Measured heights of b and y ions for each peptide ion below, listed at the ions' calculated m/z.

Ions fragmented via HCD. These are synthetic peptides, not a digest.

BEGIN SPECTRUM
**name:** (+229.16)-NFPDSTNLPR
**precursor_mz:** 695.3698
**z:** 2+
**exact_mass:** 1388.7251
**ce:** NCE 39
175.12 (18) y1
272.17 (34) y2
344.21 (85) b1
385.26 (9) y3
450.23 (2) y8^2
491.28 (52) b2
499.30 (6) y4
588.33 (2) b3
600.35 (3) y5
687.38 (100) y6
703.36 (45) b4
790.39 (9) b5
802.41 (5) y7
891.44 (11) b6
899.46 (36) y8
1005.48 (29) b7
1046.53 (14) y9
1118.57 (8) b8
END SPECTRUM

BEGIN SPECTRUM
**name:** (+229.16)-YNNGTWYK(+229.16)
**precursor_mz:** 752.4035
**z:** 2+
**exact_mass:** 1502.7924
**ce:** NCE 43
376.28 (100) y1
393.23 (67) b1
507.28 (46) b2
539.34 (64) y2
621.32 (31) b3
678.34 (28) b4
725.42 (27) y3
779.39 (38) b5
826.47 (9) y4
883.49 (15) y5
965.47 (14) b6
997.53 (11) y6
END SPECTRUM

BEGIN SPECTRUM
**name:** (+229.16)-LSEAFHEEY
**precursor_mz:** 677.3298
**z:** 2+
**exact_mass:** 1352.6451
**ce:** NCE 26
182.08 (6) y1
343.25 (2) b1
440.17 (2) y3
457.75 (44) b6^2
522.27 (81) b7^2
559.33 (6) b3
577.23 (11) y4
586.79 (100) b8^2
630.37 (16) b4
724.29 (2) y5
777.43 (52) b5
795.33 (1) y6
914.49 (11) b6
1043.54 (2) b7
END SPECTRUM

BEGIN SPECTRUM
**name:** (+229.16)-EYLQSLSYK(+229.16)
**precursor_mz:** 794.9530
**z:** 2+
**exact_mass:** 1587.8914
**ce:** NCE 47
359.21 (100) b1
376.28 (23) y1
522.28 (48) b2
539.34 (10) y2
626.37 (10) y3
635.36 (18) b3
739.46 (3) y4
763.42 (13) b4
826.49 (3) y5
850.45 (5) b5
END SPECTRUM

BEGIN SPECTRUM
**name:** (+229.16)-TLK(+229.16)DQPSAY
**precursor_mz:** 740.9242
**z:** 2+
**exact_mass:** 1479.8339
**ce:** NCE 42
182.08 (7) y1
253.12 (3) y2
331.22 (21) b1
340.15 (1) y3
437.20 (4) y4
444.30 (14) b2
458.80 (100) b4^2
522.83 (23) b5^2
571.35 (5) b6^2
614.87 (8) b7^2
650.39 (1) b8^2
801.56 (2) b3
916.59 (10) b4
1037.55 (1) y7
1044.65 (3) b5
1150.63 (1) y8
END SPECTRUM

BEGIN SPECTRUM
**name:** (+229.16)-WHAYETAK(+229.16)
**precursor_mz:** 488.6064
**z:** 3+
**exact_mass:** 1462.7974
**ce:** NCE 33
277.16 (47) b2^2
312.68 (34) b3^2
376.28 (100) y1
394.21 (12) b4^2
416.25 (5) b1
447.31 (23) y2
458.73 (17) b5^2
509.25 (4) b6^2
548.36 (31) y3
553.31 (23) b2
624.35 (19) b3
677.40 (17) y4
787.41 (2) b4
840.47 (7) y5
916.45 (1) b5
END SPECTRUM

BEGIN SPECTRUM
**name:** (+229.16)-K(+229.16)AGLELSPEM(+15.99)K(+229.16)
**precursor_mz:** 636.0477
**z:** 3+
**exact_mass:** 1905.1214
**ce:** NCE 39
294.22 (5) b1^2
329.74 (4) b2^2
358.25 (17) b3^2
375.21 (12) y4^2
376.28 (19) y1
414.79 (18) b4^2
418.72 (2) y5^2
479.31 (100) b5^2
523.31 (7) y2
535.85 (37) b6^2
579.37 (37) b7^2
587.43 (6) b1
627.89 (2) b8^2
652.35 (4) y3
692.42 (5) b9^2
715.49 (3) b3
749.41 (7) y4
828.57 (4) b4
836.44 (2) y5
957.61 (12) b5
1070.70 (4) b6
1157.73 (5) b7
1530.86 (1) b10
END SPECTRUM

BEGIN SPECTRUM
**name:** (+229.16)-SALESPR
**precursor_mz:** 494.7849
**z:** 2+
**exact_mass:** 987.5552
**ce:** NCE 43
175.12 (100) y1
272.17 (29) y2
317.20 (28) b1
359.20 (48) y3
388.24 (67) b2
501.32 (52) b3
630.37 (91) b4
672.37 (18) y6
717.40 (25) b5
END SPECTRUM

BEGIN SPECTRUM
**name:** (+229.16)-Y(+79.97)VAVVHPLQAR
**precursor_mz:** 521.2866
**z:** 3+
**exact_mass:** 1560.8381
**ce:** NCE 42
175.12 (17) y1
244.15 (2) y4^2
246.16 (5) y2
292.68 (6) y5^2
361.21 (4) y6^2
374.21 (12) y3
473.20 (18) b1
487.30 (17) y4
572.27 (24) b2
584.35 (100) y5
643.31 (77) b3
721.41 (13) y6
742.37 (65) b4
820.48 (4) y7
841.44 (21) b5
END SPECTRUM

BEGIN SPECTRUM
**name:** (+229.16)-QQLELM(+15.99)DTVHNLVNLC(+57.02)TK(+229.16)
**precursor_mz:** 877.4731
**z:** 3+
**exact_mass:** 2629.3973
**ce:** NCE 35
358.23 (17) b1
376.28 (50) y1
477.32 (39) y2
486.29 (22) b2
599.37 (22) b3
637.35 (61) y3
664.37 (19) y9^2
720.87 (26) b10^2
728.41 (63) b4
750.44 (39) y4
777.89 (37) b11^2
834.43 (17) b12^2
841.50 (52) b5
864.48 (100) y5
883.97 (6) b13^2
940.99 (6) b14^2
963.55 (74) y6
988.53 (7) b6
1076.63 (33) y7
1103.56 (15) b7
1190.68 (44) y8
1204.61 (24) b8
1303.68 (30) b9
1327.74 (15) y9
END SPECTRUM

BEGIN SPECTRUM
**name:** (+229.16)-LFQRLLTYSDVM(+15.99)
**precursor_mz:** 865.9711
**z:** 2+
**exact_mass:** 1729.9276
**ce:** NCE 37
166.05 (10) y1
265.12 (6) y2
343.25 (15) b1
467.18 (3) y4
490.32 (3) b2
500.83 (4) b6^2
551.35 (5) b7^2
618.38 (2) b3
632.88 (5) b8^2
676.40 (5) b9^2
733.91 (100) b10^2
774.48 (2) b4
783.45 (10) b11^2
1000.65 (2) b6
1101.70 (1) b7
1466.82 (4) b10
END SPECTRUM

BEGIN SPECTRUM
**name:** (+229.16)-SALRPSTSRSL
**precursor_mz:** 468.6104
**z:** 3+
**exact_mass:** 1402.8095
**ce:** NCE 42
132.10 (14) y1
219.13 (12) y2
317.20 (26) b1
329.22 (33) b4^2
374.20 (4) y7^2
375.24 (3) y3
377.74 (1) b5^2
388.24 (100) b2
421.26 (8) b6^2
452.25 (4) y8^2
462.27 (9) y4
471.78 (8) b7^2
501.32 (47) b3
508.80 (4) y9^2
515.30 (17) b8^2
544.31 (6) y10^2
563.31 (12) y5
650.35 (26) y6
657.42 (1) b4
747.40 (55) y7
END SPECTRUM